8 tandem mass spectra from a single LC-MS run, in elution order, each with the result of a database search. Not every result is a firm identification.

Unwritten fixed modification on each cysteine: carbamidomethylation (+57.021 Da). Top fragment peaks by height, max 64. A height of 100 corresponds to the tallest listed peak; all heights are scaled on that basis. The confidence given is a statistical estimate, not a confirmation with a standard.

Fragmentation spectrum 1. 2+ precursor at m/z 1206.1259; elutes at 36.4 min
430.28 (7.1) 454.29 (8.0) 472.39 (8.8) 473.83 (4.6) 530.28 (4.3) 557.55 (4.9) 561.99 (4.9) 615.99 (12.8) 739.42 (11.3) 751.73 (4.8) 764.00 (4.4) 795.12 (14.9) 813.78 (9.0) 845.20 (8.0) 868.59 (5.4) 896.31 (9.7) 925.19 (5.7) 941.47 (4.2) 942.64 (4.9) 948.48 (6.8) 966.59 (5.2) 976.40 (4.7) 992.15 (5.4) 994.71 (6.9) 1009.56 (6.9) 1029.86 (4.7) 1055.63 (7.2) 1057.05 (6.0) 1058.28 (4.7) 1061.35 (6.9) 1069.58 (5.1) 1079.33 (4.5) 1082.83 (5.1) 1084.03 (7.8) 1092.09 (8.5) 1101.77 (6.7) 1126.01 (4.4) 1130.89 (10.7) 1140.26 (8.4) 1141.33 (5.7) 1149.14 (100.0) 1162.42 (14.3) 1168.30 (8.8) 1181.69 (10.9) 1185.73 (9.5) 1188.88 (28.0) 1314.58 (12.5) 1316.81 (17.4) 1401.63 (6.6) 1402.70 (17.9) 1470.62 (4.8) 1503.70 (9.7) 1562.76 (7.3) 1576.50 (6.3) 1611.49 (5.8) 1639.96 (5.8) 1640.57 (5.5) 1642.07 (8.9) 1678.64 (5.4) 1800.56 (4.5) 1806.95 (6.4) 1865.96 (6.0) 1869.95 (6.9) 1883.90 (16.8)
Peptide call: DGKLDNQHTSTGSQQGNVALLAR at M+1
Match probability: 0.90
Fragment assignments: 454.29 y4-H2O; 472.39 y4; 739.42 y7-NH3; 813.78 y8; 1009.56 b9; 1055.63 y20++; 1069.58 y10; 1079.33 b10-NH3; 1314.58 y13; 1401.63 y14; 1639.96 y16

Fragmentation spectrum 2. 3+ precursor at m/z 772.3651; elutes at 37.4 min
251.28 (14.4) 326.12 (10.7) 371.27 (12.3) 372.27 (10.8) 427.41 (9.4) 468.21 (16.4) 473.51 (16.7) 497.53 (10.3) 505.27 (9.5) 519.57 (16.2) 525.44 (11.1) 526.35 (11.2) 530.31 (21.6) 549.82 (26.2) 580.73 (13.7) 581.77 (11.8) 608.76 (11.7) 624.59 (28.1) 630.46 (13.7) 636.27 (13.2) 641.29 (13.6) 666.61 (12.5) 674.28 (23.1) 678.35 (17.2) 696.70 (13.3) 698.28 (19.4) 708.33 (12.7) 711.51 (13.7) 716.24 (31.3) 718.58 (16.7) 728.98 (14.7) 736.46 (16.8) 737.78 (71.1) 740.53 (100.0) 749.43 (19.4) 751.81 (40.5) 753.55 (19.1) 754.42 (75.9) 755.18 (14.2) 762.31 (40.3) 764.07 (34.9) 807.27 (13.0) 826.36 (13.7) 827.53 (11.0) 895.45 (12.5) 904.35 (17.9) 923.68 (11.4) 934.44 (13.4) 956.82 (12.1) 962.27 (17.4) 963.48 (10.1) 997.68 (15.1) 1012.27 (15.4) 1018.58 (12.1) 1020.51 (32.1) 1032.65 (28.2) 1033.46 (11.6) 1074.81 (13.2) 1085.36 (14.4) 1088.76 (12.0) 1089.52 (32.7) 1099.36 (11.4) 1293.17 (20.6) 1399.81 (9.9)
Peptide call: unidentified

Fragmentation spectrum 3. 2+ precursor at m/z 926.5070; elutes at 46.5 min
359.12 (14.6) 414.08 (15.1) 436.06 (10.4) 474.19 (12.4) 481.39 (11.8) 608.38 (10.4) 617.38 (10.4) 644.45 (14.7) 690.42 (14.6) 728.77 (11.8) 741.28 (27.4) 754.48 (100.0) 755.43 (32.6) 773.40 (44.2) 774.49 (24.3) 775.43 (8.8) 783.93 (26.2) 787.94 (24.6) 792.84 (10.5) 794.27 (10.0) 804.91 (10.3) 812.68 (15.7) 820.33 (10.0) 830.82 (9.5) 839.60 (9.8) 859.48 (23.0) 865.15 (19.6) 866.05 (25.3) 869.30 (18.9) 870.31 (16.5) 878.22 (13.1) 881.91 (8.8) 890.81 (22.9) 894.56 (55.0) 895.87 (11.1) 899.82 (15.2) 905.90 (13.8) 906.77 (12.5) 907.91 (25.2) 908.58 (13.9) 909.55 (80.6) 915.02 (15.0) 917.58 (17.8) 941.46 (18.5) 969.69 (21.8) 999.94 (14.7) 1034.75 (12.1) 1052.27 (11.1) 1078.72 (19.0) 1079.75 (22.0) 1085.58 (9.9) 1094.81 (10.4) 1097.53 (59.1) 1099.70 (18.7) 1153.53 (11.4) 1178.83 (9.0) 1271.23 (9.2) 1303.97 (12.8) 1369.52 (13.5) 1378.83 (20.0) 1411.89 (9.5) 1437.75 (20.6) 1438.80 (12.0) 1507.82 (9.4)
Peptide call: MARDGIEPVQPGSVGPLK at M+1
Match probability: 0.90
Fragment assignments: 359.12 b3; 474.19 b4; 644.45 b6; 754.48 y8; 755.43 y8 isotope; 773.40 b7; 774.49 b7 isotope; 1078.72 y11; 1097.53 b10; 1437.75 b14; 1438.80 b14 isotope

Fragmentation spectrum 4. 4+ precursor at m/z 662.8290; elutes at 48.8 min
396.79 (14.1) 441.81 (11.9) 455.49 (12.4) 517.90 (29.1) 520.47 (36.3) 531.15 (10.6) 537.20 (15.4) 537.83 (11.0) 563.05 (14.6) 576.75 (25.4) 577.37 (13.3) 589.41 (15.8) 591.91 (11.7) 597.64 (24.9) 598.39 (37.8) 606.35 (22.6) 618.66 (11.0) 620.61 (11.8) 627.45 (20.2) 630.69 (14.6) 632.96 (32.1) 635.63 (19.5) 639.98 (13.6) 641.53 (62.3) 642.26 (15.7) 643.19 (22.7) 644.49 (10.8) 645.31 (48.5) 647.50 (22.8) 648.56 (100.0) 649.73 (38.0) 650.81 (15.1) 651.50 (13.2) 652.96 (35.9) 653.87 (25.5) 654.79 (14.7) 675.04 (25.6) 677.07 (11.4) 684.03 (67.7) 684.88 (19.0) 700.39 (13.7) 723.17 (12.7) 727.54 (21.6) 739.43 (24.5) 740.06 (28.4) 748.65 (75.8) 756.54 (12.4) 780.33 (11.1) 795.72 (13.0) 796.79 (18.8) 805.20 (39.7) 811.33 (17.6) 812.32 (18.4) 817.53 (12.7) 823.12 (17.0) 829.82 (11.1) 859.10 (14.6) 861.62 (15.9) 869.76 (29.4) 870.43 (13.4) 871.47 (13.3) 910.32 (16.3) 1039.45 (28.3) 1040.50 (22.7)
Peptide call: ADIHPNYVEIEATCSCGNVIKTR at M+1
Match probability: 0.85
Other candidates: ADIHPNYVEIEATCSCGN[+0.9840]VIKTR (confidence 0.05)
A deamidated peptide is hard to tell from a heavier isotope of the unmodified one.
Fragment assignments for the leading candidate: 520.47 b9++; 641.53 b11++; 648.56 y11++; 677.07 b12++; 684.03 y12++; 727.54 b13++; 748.65 y13++; 805.20 y14++; 811.33 b7; 869.76 y15++; 1039.45 b9; 1040.50 b9 isotope

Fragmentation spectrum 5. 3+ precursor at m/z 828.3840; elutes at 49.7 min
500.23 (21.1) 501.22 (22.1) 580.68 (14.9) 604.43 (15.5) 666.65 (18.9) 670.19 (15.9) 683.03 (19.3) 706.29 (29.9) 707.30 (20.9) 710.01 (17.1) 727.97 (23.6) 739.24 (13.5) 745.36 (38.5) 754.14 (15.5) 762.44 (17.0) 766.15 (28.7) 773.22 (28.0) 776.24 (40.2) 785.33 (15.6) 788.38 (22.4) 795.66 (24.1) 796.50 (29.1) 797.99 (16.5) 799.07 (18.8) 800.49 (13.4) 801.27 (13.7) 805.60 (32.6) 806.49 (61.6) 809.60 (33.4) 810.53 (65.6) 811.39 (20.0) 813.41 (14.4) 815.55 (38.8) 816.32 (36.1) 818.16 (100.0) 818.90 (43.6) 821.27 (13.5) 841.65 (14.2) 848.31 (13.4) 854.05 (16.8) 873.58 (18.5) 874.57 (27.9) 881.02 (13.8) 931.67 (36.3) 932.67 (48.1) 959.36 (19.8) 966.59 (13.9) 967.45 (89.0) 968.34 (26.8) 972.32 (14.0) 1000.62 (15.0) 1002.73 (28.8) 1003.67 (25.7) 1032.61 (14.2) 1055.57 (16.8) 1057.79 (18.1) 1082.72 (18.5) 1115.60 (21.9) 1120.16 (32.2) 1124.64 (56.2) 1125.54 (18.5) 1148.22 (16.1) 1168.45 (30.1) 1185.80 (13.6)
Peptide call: SFDEAANLPFDDEPESGKRDDK at M+1
Match probability: 0.90
Fragment assignments: 604.43 b11++; 788.38 y7-NH3; 805.60 y7; 818.16 y14++; 848.31 b8; 874.57 y15++; 931.67 y16++; 967.45 y17++; 1002.73 y18++; 1124.64 y20++; 1168.45 b21++

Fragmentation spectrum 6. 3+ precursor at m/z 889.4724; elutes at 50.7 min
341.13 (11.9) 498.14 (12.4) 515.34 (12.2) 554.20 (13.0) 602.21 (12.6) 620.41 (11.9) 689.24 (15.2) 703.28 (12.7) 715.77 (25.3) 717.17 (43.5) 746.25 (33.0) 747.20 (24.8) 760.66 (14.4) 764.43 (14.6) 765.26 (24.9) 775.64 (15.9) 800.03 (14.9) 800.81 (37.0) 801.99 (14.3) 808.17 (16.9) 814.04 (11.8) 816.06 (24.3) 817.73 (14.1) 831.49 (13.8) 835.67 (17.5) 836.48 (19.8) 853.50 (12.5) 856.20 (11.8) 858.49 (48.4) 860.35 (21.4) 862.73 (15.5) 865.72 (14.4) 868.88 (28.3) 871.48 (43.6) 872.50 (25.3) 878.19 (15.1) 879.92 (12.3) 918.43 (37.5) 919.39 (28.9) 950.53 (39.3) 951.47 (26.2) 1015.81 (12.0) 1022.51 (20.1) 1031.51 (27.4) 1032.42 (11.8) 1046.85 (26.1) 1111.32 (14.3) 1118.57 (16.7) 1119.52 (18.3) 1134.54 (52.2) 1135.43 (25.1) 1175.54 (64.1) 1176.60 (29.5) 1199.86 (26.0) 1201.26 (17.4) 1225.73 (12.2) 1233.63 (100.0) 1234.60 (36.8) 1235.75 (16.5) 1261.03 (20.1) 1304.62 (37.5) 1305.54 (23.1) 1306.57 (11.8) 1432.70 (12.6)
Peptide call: TTRELYADALVKEGSLSQEEVQAK at M+1
Match probability: 0.99
Fragment assignments: 341.13 b3-H2O; 689.24 y19+++; 703.28 y6; 717.17 y13++; 746.25 b13++; 764.43 b6; 814.04 y15-H2O++; 831.49 y7; 858.49 y16++; 918.43 y8; 950.53 b8; 1031.51 y9; 1032.42 y9 isotope; 1046.85 b19++; 1111.32 b20++; 1118.57 y10; 1134.54 b10; 1135.43 b10 isotope; 1175.54 y11; 1176.60 y11 isotope; 1233.63 b11; 1234.60 b11 isotope; 1304.62 y12; 1305.54 y12 isotope; 1432.70 y13

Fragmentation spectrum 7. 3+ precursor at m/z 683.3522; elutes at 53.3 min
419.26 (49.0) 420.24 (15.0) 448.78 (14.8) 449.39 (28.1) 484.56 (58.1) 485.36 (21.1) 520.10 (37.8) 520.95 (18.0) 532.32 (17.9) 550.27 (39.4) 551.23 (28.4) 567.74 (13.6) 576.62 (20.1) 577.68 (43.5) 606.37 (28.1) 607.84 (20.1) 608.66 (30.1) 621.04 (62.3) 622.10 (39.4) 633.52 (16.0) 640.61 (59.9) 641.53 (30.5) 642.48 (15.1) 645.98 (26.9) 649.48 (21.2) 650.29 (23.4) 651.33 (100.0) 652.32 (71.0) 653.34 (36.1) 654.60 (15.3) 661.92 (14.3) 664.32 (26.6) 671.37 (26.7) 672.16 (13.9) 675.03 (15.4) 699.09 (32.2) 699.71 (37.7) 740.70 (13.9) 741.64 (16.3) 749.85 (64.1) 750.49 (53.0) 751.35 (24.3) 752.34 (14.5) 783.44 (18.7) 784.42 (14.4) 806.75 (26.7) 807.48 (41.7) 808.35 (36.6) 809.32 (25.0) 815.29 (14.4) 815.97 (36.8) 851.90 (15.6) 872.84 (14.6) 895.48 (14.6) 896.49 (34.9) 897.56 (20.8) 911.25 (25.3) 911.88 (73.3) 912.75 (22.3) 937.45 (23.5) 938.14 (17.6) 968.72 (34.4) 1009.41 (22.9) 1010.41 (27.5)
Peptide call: RPVTTDLLAADSGVTMDER at M+1
Match probability: 0.99
Fragment assignments: 419.26 y3; 420.24 y3 isotope; 448.78 b8++; 484.56 b9++; 520.10 b10++; 550.27 y4; 576.62 y11++; 577.68 b11++; 621.04 b12++; 649.48 b13++; 651.33 y5; 699.09 b14++; 749.85 b15++; 750.49 y6; 751.35 y6 isotope; 783.44 b7; 807.48 y7; 815.29 b16++; 896.49 b8; 1009.41 y9

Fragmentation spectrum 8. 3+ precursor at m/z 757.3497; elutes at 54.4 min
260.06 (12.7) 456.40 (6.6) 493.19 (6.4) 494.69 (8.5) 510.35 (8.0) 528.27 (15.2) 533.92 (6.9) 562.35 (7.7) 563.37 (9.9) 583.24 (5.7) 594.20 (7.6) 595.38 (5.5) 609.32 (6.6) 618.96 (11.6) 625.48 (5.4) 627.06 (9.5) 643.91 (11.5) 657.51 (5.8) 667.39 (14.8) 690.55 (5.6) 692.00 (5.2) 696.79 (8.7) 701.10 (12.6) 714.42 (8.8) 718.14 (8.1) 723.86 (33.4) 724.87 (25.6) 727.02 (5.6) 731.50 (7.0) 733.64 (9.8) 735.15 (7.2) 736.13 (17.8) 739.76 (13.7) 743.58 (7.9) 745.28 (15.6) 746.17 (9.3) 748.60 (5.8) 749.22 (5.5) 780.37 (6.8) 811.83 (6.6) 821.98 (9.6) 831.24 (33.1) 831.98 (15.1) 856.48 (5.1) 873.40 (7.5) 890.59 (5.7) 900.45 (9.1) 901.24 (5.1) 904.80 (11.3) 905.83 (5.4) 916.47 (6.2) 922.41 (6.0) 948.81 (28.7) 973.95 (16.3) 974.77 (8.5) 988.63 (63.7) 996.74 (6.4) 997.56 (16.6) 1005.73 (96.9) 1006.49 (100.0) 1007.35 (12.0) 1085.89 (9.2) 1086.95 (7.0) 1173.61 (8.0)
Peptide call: VCDSM[+15.9949]TCYIGGHEDVLGAIR at M+1
Match probability: 0.70
Fragment assignments: 260.06 b2; 533.92 y10++; 562.35 y11++; 609.32 b5; 618.96 y12++; 723.86 y19+++; 743.58 y7; 780.37 y14++; 831.24 y15++; 904.80 y16++; 1005.73 y18++; 1085.89 y19++

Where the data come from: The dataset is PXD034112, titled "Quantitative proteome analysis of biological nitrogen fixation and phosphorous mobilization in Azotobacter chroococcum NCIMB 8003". Cells washed in phosphate buffer, sonicated, proteins precipitated with 2D Clean-Up kit, resuspended in urea buffer; label-free LC-MS/MS on Orbitrap Fusion. Sample conditions: organism: Azotobacter chroococcum; strain: NCIMB 8003; material: cells. Proteolysis was carried out with trypsin. The mass spectrometer used was Orbitrap Fusion, with CID as the fragmentation method. Fragment tolerance: 0.5 m/z.